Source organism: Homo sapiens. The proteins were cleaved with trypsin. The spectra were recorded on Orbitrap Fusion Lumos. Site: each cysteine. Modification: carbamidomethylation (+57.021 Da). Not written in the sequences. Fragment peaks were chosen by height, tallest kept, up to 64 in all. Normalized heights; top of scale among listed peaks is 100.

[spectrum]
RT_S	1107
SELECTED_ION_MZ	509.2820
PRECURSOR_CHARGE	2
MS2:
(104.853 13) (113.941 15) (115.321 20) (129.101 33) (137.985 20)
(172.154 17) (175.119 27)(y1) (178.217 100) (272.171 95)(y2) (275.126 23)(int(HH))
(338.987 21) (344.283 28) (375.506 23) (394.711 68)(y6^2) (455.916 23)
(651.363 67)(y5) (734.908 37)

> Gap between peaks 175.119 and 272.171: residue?
The residue mass of proline (P) is 97.053, which matches the gap of 97.052.

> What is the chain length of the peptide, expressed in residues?
8 residues in total.

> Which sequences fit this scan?
KTHHIEPR, probability 98%

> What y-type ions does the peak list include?
y1, y2, y5 and y6.

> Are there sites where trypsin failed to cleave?
Missed sites: 1, after K1.